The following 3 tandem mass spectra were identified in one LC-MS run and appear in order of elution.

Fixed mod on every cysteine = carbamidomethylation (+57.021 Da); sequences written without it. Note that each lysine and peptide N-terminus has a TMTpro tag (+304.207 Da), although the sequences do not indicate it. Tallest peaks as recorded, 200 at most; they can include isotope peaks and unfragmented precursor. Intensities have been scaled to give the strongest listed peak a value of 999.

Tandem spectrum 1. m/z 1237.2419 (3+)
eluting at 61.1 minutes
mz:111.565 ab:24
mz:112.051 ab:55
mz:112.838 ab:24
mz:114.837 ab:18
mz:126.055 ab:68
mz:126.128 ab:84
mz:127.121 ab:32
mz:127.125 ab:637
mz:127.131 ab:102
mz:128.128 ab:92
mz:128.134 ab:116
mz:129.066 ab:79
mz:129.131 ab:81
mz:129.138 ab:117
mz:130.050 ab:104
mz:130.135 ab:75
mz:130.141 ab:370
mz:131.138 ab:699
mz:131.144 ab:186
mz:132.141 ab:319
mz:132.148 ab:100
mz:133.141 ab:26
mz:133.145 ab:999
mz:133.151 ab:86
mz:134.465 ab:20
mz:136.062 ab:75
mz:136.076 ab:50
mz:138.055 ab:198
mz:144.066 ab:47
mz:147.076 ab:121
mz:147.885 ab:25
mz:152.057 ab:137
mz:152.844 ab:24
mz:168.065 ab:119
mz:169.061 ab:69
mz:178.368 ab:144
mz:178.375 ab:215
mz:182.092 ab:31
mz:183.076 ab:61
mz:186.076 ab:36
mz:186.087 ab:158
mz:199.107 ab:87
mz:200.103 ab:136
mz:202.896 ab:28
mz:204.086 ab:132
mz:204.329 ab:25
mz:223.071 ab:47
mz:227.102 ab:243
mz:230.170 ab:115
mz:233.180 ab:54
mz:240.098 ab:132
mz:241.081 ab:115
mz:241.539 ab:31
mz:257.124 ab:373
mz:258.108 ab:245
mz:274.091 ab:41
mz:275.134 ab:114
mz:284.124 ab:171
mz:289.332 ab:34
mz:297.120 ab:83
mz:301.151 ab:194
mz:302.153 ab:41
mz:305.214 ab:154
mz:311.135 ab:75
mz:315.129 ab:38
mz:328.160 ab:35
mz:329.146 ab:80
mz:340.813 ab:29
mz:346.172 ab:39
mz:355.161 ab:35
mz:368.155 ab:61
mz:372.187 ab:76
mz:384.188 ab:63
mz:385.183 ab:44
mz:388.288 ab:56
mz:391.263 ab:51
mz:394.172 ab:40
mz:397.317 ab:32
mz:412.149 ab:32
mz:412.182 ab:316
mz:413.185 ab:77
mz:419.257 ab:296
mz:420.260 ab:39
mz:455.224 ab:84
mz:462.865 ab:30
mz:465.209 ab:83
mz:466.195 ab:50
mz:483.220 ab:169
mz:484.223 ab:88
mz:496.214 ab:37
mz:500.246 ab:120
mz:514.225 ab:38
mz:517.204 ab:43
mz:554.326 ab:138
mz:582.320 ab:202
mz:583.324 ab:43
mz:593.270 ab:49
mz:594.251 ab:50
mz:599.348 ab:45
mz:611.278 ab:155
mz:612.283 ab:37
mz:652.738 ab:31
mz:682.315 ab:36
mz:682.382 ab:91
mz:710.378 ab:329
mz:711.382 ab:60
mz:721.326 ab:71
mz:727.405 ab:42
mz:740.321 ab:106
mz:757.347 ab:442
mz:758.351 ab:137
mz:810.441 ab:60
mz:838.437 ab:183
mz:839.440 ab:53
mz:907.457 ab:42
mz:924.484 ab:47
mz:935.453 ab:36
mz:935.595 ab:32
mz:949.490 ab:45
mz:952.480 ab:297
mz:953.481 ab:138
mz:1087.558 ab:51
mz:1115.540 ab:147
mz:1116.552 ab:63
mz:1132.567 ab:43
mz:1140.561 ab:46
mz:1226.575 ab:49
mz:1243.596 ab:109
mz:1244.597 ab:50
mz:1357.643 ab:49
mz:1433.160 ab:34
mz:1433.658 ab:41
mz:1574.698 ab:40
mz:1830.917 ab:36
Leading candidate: NYQQNYQNSESGEKNEGSESAPEGQAQQ
P(correct): 0.90
Other candidates: n/a
Cleavages seen: 12 of 27
Specificity: one end was not made by the enzyme
Assigned peaks: [(126.13, "reporter ion"), (127.12, "reporter ion"), (127.13, "reporter ion"), (127.13, "reporter ion"), (128.13, "reporter ion"), (128.13, "reporter ion"), (129.07, "y1-H2O"), (129.13, "reporter ion"), (129.14, "reporter ion"), (130.14, "reporter ion"), (130.14, "reporter ion"), (131.14, "reporter ion"), (131.14, "reporter ion"), (132.14, "reporter ion"), (132.15, "reporter ion"), (133.14, "reporter ion"), (133.15, "reporter ion"), (133.15, "reporter ion"), (136.08, "immonium Y"), (147.08, "y1"), (257.12, "y2-H2O"), (258.11, "y2-NH3"), (275.13, "y2"), (284.12, "internal-PEG"), (297.12, "internal-EGQ-H2O"), (305.21, "intact tag"), (315.13, "internal-EGQ"), (328.16, "y3-H2O"), (329.15, "y3-NH3"), (346.17, "y3"), (355.16, "internal-APEG"), (385.18, "internal-GQAQ"), (391.26, "a1"), (412.18, "internal-PEGQ"), (413.19, "internal-PEGQ isotope"), (419.26, "b1"), (420.26, "b1 isotope"), (483.22, "internal-PEGQA"), (484.22, "internal-PEGQA isotope"), (514.23, "y5-NH3"), (554.33, "a2"), (582.32, "b2"), (583.32, "b2 isotope"), (611.28, "internal-PEGQAQ"), (612.28, "internal-PEGQAQ isotope"), (682.38, "a3"), (710.38, "b3"), (711.38, "b3 isotope"), (740.32, "y7-NH3"), (757.35, "y7"), (758.35, "y7 isotope"), (810.44, "a4"), (838.44, "b4"), (839.44, "b4 isotope"), (924.48, "a5"), (935.45, "b5-NH3"), (952.48, "b5"), (953.48, "b5 isotope"), (1115.54, "b6"), (1116.55, "b6 isotope"), (1226.58, "b7-NH3"), (1243.60, "b7"), (1244.60, "b7 isotope"), (1357.64, "b8"), (1433.16, "b20-NH3(2+)"), (1433.66, "b20-NH3(2+) isotope")]

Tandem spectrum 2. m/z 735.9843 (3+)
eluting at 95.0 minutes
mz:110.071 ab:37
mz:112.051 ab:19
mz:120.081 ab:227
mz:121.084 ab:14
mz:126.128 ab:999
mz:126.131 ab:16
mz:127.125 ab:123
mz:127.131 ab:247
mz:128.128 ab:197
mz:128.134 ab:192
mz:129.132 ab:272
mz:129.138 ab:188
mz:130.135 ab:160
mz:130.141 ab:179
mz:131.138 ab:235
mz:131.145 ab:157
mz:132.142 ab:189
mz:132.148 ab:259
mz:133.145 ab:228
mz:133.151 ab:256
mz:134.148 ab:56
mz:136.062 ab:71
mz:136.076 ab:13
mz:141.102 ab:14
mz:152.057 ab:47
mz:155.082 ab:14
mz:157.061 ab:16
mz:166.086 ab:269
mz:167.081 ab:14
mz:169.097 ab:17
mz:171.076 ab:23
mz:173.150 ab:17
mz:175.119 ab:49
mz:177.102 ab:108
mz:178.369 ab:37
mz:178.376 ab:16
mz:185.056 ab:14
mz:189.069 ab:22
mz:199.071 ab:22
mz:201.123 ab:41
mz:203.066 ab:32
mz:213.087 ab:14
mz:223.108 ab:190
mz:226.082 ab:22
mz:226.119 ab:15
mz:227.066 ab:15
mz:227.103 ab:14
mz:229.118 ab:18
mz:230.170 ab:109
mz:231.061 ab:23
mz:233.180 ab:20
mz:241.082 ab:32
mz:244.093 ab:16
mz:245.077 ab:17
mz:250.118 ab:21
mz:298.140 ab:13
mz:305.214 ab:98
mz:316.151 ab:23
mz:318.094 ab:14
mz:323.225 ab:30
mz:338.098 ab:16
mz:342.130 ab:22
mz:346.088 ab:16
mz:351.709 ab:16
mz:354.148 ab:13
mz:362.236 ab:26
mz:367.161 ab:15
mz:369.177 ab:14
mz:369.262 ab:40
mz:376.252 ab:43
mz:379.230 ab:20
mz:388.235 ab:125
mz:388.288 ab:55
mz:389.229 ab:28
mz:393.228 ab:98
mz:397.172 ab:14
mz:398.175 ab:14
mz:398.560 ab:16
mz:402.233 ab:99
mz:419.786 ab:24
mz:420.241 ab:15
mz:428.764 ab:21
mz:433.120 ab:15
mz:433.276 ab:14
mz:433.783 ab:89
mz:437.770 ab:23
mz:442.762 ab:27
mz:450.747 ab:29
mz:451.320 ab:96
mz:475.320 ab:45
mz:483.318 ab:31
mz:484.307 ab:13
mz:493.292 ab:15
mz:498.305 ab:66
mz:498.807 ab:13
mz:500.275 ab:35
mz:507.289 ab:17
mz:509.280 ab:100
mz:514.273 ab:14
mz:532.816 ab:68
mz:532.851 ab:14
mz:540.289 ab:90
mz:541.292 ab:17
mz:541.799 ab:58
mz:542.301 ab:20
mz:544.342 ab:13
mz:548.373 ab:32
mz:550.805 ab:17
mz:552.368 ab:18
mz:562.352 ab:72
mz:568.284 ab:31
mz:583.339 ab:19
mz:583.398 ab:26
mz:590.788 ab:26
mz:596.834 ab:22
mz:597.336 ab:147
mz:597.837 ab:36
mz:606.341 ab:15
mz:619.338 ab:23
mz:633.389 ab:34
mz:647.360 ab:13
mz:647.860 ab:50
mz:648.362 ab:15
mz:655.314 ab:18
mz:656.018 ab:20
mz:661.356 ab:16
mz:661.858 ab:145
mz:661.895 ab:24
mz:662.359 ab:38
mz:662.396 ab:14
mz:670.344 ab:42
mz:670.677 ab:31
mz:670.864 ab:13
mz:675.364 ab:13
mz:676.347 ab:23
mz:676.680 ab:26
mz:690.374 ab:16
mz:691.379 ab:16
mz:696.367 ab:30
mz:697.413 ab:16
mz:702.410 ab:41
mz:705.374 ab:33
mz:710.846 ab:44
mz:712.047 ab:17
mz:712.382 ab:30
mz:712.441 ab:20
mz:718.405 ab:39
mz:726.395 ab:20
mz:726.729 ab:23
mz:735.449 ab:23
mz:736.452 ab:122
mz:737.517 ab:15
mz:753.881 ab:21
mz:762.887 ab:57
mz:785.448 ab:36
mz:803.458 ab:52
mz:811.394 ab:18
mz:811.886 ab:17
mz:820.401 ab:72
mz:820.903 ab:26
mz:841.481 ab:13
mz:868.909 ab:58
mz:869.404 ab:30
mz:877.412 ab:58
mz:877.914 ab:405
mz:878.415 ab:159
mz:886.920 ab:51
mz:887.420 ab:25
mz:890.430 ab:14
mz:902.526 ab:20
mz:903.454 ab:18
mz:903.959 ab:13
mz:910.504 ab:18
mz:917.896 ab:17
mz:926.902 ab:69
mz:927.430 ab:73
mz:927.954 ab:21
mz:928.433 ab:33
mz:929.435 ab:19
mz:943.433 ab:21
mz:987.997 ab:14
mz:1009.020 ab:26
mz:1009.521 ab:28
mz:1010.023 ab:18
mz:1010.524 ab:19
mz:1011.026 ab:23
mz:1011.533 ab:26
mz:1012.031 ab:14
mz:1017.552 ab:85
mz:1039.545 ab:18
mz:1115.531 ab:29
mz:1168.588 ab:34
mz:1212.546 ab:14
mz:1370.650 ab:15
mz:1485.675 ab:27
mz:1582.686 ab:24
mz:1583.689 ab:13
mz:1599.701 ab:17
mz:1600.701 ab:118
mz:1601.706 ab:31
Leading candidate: KEES[+79.9663]EESDDDMGF
P(correct): 0.99
Other candidates: n/a
Cleavages seen: 7 of 12
Specificity: one end was not made by the enzyme
Assigned peaks: [(120.08, "immonium F"), (121.08, "immonium F isotope"), (126.13, "reporter ion"), (126.13, "reporter ion"), (127.13, "reporter ion"), (127.13, "reporter ion"), (128.13, "reporter ion"), (128.13, "reporter ion"), (129.13, "reporter ion"), (129.14, "reporter ion"), (130.14, "reporter ion"), (130.14, "reporter ion"), (131.14, "reporter ion"), (131.15, "reporter ion"), (132.14, "reporter ion"), (132.15, "reporter ion"), (133.15, "reporter ion"), (133.15, "reporter ion"), (134.15, "reporter ion"), (166.09, "y1"), (223.11, "y2"), (305.21, "intact tag"), (318.09, "internal-SDD"), (346.09, "internal-DDD"), (354.15, "y3"), (369.26, "b1(2+)"), (433.12, "internal-SDDD"), (433.78, "b2(2+)"), (498.31, "b3(2+)"), (498.81, "b3(2+) isotope"), (532.82, "b4-H3PO4(2+)"), (597.34, "b5-H3PO4(2+)"), (597.84, "b5-H3PO4(2+) isotope"), (661.86, "b6-H3PO4(2+)"), (662.36, "b6-H3PO4(2+) isotope"), (705.37, "b7-H3PO4(2+)"), (710.85, "b6(2+)"), (762.89, "b8-H3PO4(2+)"), (820.40, "b9-H3PO4(2+)"), (820.90, "b9-H3PO4(2+) isotope"), (877.91, "b10-H3PO4(2+)"), (878.42, "b10-H3PO4(2+) isotope"), (917.90, "b10-H2O(2+)"), (926.90, "b10(2+)"), (943.43, "b11-H3PO4(2+)")]

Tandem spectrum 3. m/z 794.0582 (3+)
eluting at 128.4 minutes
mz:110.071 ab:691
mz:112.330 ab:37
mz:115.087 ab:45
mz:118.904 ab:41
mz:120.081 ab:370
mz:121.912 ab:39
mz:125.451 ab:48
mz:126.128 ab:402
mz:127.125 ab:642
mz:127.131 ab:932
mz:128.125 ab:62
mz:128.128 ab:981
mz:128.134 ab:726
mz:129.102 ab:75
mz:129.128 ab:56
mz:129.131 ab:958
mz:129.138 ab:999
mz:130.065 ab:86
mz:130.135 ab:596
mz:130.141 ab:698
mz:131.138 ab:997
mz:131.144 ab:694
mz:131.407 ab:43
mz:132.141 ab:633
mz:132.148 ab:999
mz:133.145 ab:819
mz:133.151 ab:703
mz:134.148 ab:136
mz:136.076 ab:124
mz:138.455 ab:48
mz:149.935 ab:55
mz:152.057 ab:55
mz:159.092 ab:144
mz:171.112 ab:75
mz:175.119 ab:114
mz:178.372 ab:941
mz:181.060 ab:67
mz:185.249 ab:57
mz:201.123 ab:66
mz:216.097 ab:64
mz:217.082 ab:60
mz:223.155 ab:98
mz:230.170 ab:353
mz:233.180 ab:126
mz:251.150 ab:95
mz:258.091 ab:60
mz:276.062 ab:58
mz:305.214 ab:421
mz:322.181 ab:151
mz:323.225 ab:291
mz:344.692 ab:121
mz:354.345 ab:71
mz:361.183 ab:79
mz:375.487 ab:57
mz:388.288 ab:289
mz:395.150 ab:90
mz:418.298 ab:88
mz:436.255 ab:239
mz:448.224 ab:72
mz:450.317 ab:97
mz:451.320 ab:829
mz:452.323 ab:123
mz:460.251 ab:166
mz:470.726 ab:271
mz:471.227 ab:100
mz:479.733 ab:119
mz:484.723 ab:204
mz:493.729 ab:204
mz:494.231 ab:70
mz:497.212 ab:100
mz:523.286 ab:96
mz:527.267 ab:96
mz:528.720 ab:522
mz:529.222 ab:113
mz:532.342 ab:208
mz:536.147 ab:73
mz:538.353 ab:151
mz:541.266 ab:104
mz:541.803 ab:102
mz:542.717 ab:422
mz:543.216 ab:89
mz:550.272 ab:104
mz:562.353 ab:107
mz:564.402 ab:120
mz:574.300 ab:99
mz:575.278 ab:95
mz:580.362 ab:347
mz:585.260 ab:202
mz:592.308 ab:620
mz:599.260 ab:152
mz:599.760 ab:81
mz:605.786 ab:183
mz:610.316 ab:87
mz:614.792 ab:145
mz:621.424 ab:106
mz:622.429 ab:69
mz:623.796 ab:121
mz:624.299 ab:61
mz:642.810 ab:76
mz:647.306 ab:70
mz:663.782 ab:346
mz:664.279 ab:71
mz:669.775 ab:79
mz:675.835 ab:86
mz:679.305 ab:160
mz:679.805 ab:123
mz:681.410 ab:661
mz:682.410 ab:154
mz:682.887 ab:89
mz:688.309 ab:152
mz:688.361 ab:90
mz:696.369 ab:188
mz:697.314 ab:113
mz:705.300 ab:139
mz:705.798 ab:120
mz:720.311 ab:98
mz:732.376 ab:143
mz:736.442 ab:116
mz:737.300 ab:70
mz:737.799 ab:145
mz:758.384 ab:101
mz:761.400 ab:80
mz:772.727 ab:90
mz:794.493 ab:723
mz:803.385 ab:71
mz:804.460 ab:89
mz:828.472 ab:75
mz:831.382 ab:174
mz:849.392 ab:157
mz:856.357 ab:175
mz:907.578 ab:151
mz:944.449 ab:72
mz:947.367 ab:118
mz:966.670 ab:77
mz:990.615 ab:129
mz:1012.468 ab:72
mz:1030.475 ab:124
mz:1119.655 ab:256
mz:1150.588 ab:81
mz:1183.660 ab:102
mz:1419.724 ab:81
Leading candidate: MSS[+79.9663]PCHIEM[+15.9949]ILTEK
P(correct): 0.98
Other candidates: n/a
Cleavages seen: 10 of 13
Specificity: one end was not made by the enzyme
Assigned peaks: [(110.07, "immonium H"), (126.13, "reporter ion"), (127.13, "reporter ion"), (127.13, "reporter ion"), (128.13, "reporter ion"), (128.13, "reporter ion"), (128.13, "reporter ion"), (129.13, "reporter ion"), (129.13, "reporter ion"), (129.14, "reporter ion"), (130.14, "reporter ion"), (130.14, "reporter ion"), (131.14, "reporter ion"), (131.14, "reporter ion"), (132.14, "reporter ion"), (132.15, "reporter ion"), (133.15, "reporter ion"), (133.15, "reporter ion"), (134.15, "reporter ion"), (305.21, "intact tag"), (395.15, "internal-PCH"), (436.26, "b1"), (451.32, "y1"), (452.32, "y1 isotope"), (493.73, "b6-H3PO4(2+)"), (494.23, "b6-H3PO4(2+) isotope"), (523.29, "b2"), (542.72, "b6(2+)"), (543.22, "b6(2+) isotope"), (550.27, "b7-H3PO4(2+)"), (562.35, "y2-H2O"), (580.36, "y2"), (592.31, "b3-H3PO4"), (599.26, "b7(2+)"), (599.76, "b7(2+) isotope"), (614.79, "b8-H3PO4(2+)"), (663.78, "b8(2+)"), (664.28, "b8(2+) isotope"), (681.41, "y3"), (682.41, "y3 isotope"), (688.31, "b9-H3PO4(2+)"), (737.30, "b9(2+)"), (761.40, "p-H3PO4(3+)"), (772.73, "p-CH4SO(3+)"), (849.39, "b5-H3PO4"), (907.58, "y5"), (947.37, "b5"), (990.62, "y6-CH4SO"), (1119.66, "y7-CH4SO"), (1183.66, "y7")]

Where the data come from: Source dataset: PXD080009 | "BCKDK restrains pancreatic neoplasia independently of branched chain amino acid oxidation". Material from Mus musculus was analysed. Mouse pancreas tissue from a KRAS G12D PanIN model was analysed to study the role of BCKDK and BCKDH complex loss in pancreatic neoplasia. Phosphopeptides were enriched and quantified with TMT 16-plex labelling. Recorded for this sample: material: pancreas tissue; extract: phosphopeptide enrichment (Fe-NTA). Enzyme: trypsin. Acquisition details: instrument Orbitrap Fusion Lumos, fragmentation HCD.